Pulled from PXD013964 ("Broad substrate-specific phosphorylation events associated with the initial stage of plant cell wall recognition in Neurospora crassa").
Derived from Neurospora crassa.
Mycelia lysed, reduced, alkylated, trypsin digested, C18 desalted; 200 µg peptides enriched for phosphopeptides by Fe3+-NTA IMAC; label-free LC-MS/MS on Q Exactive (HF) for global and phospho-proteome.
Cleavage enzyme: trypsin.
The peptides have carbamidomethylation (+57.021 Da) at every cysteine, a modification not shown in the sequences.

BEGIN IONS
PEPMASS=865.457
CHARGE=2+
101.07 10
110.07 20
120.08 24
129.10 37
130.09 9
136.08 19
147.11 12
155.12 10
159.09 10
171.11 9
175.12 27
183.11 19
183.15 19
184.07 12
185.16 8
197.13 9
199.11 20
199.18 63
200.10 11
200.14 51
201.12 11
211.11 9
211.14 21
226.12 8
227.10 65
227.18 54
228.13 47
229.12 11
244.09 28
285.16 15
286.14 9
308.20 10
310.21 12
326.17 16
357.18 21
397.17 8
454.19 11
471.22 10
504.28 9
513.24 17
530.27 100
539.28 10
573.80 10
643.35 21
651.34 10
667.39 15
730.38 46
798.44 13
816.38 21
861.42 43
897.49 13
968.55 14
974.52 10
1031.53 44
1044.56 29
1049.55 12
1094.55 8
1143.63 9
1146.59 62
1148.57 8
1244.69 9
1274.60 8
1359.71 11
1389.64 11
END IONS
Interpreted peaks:
  147.11 y1
  1049.55 y9
  1146.59 y10
  573.80 y10²⁺
  228.13 b2
  285.16 b3
  471.22 b5
  129.10 y1-H2O
  130.09 y1-NH3
  201.12 y2-NH3
  1031.53 y9-H2O
  211.11 b2-NH3
  454.19 b5-NH3
  974.52 b10-H2O
  200.14 a2
  244.09 int GAD
  308.20 int LPP
  326.17 int DLP
  357.18 int LGAD
  136.08 imm Y
ID: NLGADLPPLTYEDLAK, 90%
Mods: none
Formula: C78H124N18O26
Theoretical neutral mass: 1728.8934 Da
Intensity explained: 33%
Bonds covered: 6 of 15
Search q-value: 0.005
Precursor neutral mass: 1728.899 Da
Stretches of unproven order: N1-L2, A4-D5, P8-A15
Further peaks fit a co-eluting peptide: LLLDQDGLMSLPSGNR (2+, m/z 864.95): y1 175.12, b2 227.18, y5 530.27, y6 643.35, y7 730.38, y8 861.42, y13 1389.64